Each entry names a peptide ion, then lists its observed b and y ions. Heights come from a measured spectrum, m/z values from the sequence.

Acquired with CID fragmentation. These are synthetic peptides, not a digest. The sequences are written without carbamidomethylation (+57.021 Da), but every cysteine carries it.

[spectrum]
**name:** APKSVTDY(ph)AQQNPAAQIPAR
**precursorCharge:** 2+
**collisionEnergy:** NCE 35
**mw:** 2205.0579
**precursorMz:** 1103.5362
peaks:
343.209 1600 [y3+]
456.293 1500 [y4+]
483.293 400 [b5+]
584.340 1100 [b6+]
655.389 1500 [y6+]
699.367 1100 [b7+]
726.426 500 [y7+]
823.478 6499 [y8+]
862.394 200 [y15++]
932.435 100 [b17++]
937.521 3701 [y9+]
942.397 900 [b8+]
955.444 700 [y17++]
1013.434 900 [b9+]
1019.491 10000 [y18++]
1065.580 1801 [y10+]
1068.018 800 [y19++]
1141.493 1000 [b10+]
1193.639 1801 [y11+]
1264.676 1801 [y12+]
1269.551 1899 [b11+]
1383.594 3401 [b12+]
1480.647 200 [b13+]
1507.705 3000 [y13+]
1551.684 700 [b14+]
1622.721 1801 [b15+]
1723.780 1700 [y15+]
1750.780 1100 [b16+]
1822.848 400 [y16+]
1863.864 3301 [b17+]
1909.880 1000 [y17+]

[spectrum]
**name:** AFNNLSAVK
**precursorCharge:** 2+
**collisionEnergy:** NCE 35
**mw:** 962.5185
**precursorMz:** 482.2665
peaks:
147.113 700 [y1+]
219.113 2200 [b2+]
246.181 500 [y2+]
317.218 1000 [y3+]
333.156 400 [b3+]
373.214 500 [y7++]
404.250 2300 [y4+]
447.199 1700 [b4+]
517.334 1000 [y5+]
560.283 1100 [b5+]
631.377 1500 [y6+]
647.315 300 [b6+]
718.352 200 [b7+]
745.420 10000 [y7+]
817.420 1500 [b8+]

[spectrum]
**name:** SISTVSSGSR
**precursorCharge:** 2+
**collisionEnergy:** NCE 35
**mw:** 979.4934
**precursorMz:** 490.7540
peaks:
175.119 500 [y1+]
201.123 3000 [b2+]
262.151 200 [y2+]
288.155 600 [b3+]
296.656 100 [y6++]
319.172 1100 [y3+]
389.203 400 [b4+]
390.696 1899 [y8++]
406.204 4399 [y4+]
447.238 400 [y9++]
493.237 100 [y5+]
575.304 1300 [b6+]
592.305 2000 [y6+]
662.336 500 [b7+]
693.353 1400 [y7+]
719.357 100 [b8+]
780.385 10000 [y8+]

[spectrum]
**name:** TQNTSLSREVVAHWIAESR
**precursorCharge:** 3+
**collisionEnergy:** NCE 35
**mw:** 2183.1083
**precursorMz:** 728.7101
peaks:
230.114 600 [b2+]
231.619 100 [y4++]
262.151 3401 [y2+]
288.161 200 [y5++]
344.156 200 [b3+]
391.194 600 [y3+]
444.730 400 [b8++]
445.204 400 [b4+]
449.730 1600 [y7++]
462.231 1700 [y4+]
485.249 1300 [y8++]
509.252 1100 [b9++]
532.236 100 [b5+]
534.783 700 [y9++]
558.786 300 [b10++]
575.315 4399 [y5+]
584.317 1300 [y10++]
608.320 800 [b11++]
643.839 1500 [b12++]
645.320 800 [b6+]
648.838 300 [y11++]
712.368 6099 [b13++]
761.394 6699 [y6+]
770.405 900 [y13++]
805.408 4299 [b14++]
826.947 600 [y14++]
861.950 3701 [b15++]
870.463 2000 [y15++]
888.453 600 [b8+]
897.468 2100 [b16++]
898.453 4199 [y7+]
920.987 3899 [y16++]
961.990 10000 [b17++]
969.490 2700 [y8+]
978.008 8198 [y17++]
1005.506 700 [b18++]
1017.496 1200 [b9+]
1068.558 800 [y9+]
1116.564 900 [b10+]
1215.633 1500 [b11+]
1286.670 2000 [b12+]
1423.729 300 [b13+]

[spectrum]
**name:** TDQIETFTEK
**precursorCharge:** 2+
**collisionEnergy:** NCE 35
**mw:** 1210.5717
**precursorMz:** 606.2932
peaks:
217.082 800 [b2+]
276.155 600 [y2+]
313.163 100 [y5++]
345.140 2600 [b3+]
377.203 2100 [y3+]
458.225 2700 [b4+]
498.256 5698 [y8++]
524.271 1700 [y4+]
555.769 600 [y9++]
587.267 1600 [b5+]
625.319 4900 [y5+]
688.315 900 [b6+]
754.362 10000 [y6+]
835.383 700 [b7+]
867.446 5698 [y7+]
936.431 1200 [b8+]
995.504 2700 [y8+]
1065.474 1600 [b9+]